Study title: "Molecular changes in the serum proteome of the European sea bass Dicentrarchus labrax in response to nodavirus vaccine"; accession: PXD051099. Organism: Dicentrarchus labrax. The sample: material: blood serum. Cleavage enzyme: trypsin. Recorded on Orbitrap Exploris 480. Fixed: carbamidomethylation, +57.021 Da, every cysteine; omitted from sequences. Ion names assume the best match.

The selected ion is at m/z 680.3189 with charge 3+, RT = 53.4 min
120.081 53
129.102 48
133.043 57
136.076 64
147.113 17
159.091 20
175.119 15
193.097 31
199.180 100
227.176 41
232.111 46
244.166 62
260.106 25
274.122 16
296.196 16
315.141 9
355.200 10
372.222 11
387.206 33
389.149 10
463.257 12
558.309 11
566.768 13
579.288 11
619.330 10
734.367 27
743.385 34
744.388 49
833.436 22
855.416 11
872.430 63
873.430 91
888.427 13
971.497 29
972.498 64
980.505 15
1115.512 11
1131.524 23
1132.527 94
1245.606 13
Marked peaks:
  147.113 y1 +K
  734.367 y6
  833.436 y7 +V
  980.505 y8 +F
  129.102 y1-H2O
  372.222 y3-NH3
  120.081 immonium F
  136.076 immonium Y
Ranking:
1. SMKEFDYSAFVDETNKK (90%)
Modified residues: none | Protein match: Apolipoprotein Ba (apoba, A0A8C4DSJ0) | Taxon: Dicentrarchus labrax | Precursor neutral mass: 2037.935 Da
Probably co-isolated: ILCVEGQWQPK, charge 2, m/z 679.35; its peaks: b2 227.176, y2 244.166, b3 387.206, y6 743.385, y7 872.430, y8 971.497, y9 1131.524